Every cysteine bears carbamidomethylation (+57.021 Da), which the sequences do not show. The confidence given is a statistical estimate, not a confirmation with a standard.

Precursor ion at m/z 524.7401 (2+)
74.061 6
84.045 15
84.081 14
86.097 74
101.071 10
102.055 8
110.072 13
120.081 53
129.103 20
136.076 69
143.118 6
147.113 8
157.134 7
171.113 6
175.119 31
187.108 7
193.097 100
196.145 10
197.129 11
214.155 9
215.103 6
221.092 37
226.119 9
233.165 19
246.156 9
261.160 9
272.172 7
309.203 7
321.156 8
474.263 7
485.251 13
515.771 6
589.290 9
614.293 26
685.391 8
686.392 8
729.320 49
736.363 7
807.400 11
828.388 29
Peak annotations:
immonium E-H2O 84.045
immonium E 102.055
immonium F 120.081
immonium Y 136.076
y1 175.119
int. VD-CO 187.108
a2 193.097
int. VD 215.103
b2 221.092
y2-NH3 321.156
y3 485.251
y4 614.293
y5 729.320
y6 828.388
First choice: GYVDEFYR - 0.99
Mods: none
Monoisotopic mass: 1047.4662 Da
Intensity explained: 59%
Bond coverage: 5 of 7
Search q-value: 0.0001
Precursor neutral mass: 1047.466 Da
Stretches of unproven order: G1-Y2, F6-Y7

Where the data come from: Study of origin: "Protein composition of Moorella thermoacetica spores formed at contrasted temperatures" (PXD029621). Species sampled: Moorella thermoacetica ATCC 39073. The sample: strain: ATCC 39073; material: spores; treatment: sporulation at 55 °C; medium: meat liver agar; extract: total spore protein extract. The peptides result from digestion with trypsin. How were the spectra acquired? On Exactive Plus, using HCD.